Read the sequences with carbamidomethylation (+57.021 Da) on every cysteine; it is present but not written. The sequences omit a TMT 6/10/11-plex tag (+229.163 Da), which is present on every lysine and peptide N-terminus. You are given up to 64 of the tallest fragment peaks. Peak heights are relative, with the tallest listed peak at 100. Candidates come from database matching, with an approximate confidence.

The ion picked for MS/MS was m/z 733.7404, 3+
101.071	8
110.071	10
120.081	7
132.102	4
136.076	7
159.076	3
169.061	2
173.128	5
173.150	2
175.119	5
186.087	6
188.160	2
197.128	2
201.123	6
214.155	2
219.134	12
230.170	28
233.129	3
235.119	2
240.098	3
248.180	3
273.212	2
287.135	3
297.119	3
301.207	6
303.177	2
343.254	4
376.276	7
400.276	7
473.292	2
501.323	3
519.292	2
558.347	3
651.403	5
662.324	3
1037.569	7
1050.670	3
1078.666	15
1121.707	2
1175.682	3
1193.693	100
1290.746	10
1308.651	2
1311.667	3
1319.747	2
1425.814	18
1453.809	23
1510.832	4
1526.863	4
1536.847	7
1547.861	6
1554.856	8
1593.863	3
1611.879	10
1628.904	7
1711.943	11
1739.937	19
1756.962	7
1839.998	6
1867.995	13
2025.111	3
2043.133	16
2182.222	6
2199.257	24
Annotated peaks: y1 +L at 132.10, y2 +S at 219.13, b1 +A at 301.21, b2 +V at 400.28, b3 +T at 501.32, b4 +G at 558.35, b6 +YK at 1078.67, b7 +D at 1193.69, b8 +P at 1290.75, b9 +Y at 1453.81, b10 +T at 1554.86, b11 +G at 1611.88, b12 +Q at 1739.94, b13 +Q at 1868.00, y2-H2O at 201.12, b7-H2O at 1175.68, b10-H2O at 1536.85, b11-H2O at 1593.86, a1 at 273.21, a6 at 1050.67, a9 at 1425.81, a10 at 1526.86, a12 at 1711.94, a13 at 1840.00, internal TG at 159.08, internal GQ at 186.09, internal TGQ at 287.14, internal KD at 473.29, Q immonium at 101.07, Y immonium at 136.08, tag ion at 230.17
Peptide call: AVTGYKDPYTGQQISL 0.99
Theoretical neutral mass: 2198.1989 Da | Precursor error: +0.2 ppm | Share of listed intensity explained: 68% | Cleavages seen: 14 of 15 | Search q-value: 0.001 | From protein: Plectin (PLEC, Q15149) | Residues: 2910-2925 | Taxon: Homo sapiens | Measured neutral mass: 2198.199 Da | Specificity: one end was not made by the enzyme | Order taken from the database: Y5-K6

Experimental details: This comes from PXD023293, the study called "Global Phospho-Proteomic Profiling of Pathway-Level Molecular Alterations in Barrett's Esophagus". The sample analysed here came from Homo sapiens. The sample: material: esophageal biopsy; multiplexed: Barrett's esophagus, paired adjacent normal and non-Barrett's control biopsies. The digestion used trypsin. Run on Q Exactive HF-X. Charge deconvolution was applied to those fragments whose charge was readable.